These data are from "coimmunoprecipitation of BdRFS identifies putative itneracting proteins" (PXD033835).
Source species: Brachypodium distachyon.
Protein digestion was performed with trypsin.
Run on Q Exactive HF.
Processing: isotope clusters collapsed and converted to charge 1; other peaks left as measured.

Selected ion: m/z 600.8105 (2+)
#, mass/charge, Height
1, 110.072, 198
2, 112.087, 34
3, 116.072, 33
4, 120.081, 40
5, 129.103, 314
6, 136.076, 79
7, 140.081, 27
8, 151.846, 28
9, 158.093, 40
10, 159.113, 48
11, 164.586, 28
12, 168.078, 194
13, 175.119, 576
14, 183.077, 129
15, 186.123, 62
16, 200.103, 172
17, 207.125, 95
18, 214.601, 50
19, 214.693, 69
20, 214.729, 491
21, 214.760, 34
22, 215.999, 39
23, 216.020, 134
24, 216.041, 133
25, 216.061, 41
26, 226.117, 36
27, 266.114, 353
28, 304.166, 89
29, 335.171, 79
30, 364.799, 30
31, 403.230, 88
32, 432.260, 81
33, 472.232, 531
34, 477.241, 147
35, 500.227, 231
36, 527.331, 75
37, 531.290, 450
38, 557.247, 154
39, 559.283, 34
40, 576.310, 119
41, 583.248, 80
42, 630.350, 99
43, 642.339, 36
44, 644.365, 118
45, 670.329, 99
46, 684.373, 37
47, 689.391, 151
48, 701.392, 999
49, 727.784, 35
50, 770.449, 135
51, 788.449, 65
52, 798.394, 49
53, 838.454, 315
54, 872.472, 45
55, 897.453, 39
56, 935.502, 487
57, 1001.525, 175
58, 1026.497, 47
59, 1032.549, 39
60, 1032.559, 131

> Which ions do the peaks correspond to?
175.12 -> y(1)+ | 304.17 -> y(2)+ | 531.29 -> y(5)+ | 630.35 -> y(6)+ | 872.47 -> y(8)+ | 1001.53 -> y(9)+ | 200.10 -> b(2)+ | 670.33 -> b(6)+ | 897.45 -> b(9)+ | 1026.50 -> b(10)+ | 158.09 -> y(1)-NH3+ | 183.08 -> b(2)-NH3+ | 642.34 -> a(6)+ | 112.09 -> imm. R-NH3

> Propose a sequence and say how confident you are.
  AQEEIVGVAER	probable

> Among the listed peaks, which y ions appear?
y1, y2, y5, y6, y8 and y9.

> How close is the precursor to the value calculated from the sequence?
The theoretical value, m/z 600.8146, yields a relative error of -6.8 ppm.

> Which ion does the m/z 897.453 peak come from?
m/z 897.453 is labelled b(9)+, which refers to the first 9 residues (AQEEIVGVA), charge 1+.

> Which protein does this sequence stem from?
phosphoenolpyruvate carboxylase (LOC100842943, I1HD61), residues 657 to 667.